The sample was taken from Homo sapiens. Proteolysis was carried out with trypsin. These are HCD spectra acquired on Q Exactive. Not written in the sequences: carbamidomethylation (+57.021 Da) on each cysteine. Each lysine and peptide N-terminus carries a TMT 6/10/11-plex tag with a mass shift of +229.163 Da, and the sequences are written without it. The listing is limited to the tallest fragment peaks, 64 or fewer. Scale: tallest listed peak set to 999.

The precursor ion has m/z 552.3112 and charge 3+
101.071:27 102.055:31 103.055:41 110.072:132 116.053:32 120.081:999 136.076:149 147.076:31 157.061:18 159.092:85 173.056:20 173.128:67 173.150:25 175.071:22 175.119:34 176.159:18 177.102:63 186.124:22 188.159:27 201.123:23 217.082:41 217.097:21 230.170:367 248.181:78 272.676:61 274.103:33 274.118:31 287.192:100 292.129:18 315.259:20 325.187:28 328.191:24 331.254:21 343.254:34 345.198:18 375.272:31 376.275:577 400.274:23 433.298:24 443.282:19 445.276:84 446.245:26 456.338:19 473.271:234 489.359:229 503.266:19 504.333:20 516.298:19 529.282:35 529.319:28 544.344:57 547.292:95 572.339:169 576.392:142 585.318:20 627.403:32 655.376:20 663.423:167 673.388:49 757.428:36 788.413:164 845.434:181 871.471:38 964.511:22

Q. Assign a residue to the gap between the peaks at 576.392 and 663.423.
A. The peaks are 87.031 apart, matching serine (S) with residue mass 87.032.

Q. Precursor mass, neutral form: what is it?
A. The value is 1653.912 Da, the product of (m/z − 1.00728) and 3.

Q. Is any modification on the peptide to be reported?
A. Modifications to report: none.

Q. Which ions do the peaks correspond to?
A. 376.275 y1 | 489.359 y2 | 576.392 y3 | 663.423 y4 | 287.192 b1 | 473.271 b2 | 572.339 b3 | 673.388 b4 | 788.413 b5 | 845.434 b6 | 655.376 b4-H2O | 445.276 a2 | 544.344 a3 | 147.076 SS-CO internal | 157.061 SS-H2O internal | 173.056 DG internal | 173.128 VT-CO internal | 175.071 SS internal | 201.123 VT internal | 217.082 TD internal | 274.103 TDG internal | 274.118 GFS-H2O internal | 292.129 GFS internal | 120.081 immonium F | 159.092 immonium W | 230.170 whole tag

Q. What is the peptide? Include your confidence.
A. GWVTDGFSSLK
Estimated confidence: secure

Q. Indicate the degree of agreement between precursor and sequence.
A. The theoretical m/z is 552.3117, which gives an error of -0.9 ppm.

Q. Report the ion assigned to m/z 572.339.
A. m/z 572.339: b3, the first 3 residues (GWV), charge 1+.

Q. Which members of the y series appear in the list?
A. y1, y2, y3 and y4.